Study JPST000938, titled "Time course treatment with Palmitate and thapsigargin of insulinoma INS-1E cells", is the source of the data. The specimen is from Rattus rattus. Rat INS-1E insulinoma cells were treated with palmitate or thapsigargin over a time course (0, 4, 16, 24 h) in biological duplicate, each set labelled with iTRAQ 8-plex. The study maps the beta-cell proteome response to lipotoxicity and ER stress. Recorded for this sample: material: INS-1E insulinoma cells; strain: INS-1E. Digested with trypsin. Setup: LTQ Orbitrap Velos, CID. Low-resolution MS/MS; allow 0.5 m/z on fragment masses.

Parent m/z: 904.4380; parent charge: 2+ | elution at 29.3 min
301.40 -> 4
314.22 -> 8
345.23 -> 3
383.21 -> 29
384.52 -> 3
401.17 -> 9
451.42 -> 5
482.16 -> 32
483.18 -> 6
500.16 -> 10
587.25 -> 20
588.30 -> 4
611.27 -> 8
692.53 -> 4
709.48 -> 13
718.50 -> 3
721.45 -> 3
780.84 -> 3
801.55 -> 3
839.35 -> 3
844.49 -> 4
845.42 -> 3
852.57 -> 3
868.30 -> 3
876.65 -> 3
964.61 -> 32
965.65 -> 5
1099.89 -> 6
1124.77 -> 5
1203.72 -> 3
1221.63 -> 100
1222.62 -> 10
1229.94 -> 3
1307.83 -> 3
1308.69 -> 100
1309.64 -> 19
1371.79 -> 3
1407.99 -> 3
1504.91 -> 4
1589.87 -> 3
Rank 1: [Acetyl]-AEASVSPC[Carbamidomethyl]PSAEEK[iTRAQ8plex] (confidence 99%)
Mods: acetylation on the N-terminus, carbamidomethylation on C8 and an iTRAQ 8-plex tag on K14; Elemental formula: C68[13C]7H122N19[15N]O29S; Theoretical neutral mass: 1806.8612 Da; Explained intensity: 87%; Bonds covered: 8 of 13; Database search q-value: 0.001; Neutral mass: 1806.861 Da
Matched peaks:
314.22	b3
383.21	b4-18
401.17	b4
451.42	y1
482.16	b5-18
483.18	b5-18 iso1
500.16	b5
587.25	b6
588.30	b6 iso1
692.53	y3-17
709.48	y3
844.49	b8
845.42	b8 iso1
964.61	y6
965.65	y6 iso1
1124.77	y7
1203.72	y8-18
1221.63	y8
1222.62	y8 iso1
1308.69	y9
1309.64	y9 iso1